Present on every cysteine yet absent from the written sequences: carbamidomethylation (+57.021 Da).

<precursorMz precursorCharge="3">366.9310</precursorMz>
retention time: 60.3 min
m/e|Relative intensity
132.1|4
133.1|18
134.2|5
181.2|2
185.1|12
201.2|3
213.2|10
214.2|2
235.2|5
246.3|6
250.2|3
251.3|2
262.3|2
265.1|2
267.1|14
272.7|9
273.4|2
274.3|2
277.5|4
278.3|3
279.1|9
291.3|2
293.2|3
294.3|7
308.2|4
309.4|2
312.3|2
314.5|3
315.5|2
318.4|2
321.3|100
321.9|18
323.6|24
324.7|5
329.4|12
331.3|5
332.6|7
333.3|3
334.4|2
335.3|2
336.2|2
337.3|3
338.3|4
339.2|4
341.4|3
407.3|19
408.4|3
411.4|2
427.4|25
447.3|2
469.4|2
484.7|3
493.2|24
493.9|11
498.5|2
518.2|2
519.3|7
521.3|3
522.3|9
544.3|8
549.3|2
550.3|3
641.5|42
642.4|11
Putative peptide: LK(+4)IVPHLLR(+6) [high]
Mods: a SILAC label on K2 and a heavy SILAC label on R9; Elemental formula: C46[13C]6H89[2H]4N15O10; Mass error: +2.7 ppm; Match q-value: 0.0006; Source protein: Proteasome adapter and scaffold protein ECM29 (ECPAS, Q5VYK3); Protein positions: 335-343; Order taken from the database: I3-V4
Annotated peaks:
181.2 y1
246.3 b2
272.7 y4++
278.3 b5++
294.3 y2
321.3 y5++
329.4 y8+++
331.3 a3
407.3 y3
408.4 y3 iso1
427.4 y7++
544.3 y4
641.5 y5
642.4 y5 iso1

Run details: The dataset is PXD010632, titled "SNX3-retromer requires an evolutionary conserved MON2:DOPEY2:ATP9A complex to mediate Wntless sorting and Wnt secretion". Origin (species): Homo sapiens. Experimental condition: strain: RPE-1; material: cell lysate; extract: GFP nanotrap immunoprecipitation; silac channels: GFP (light), GFP-SNX3 (medium), GFP-SNX12 (heavy). Digest: trypsin. Acquisition: CID on LTQ Orbitrap Velos. Fragment tolerance: 0.5 m/z.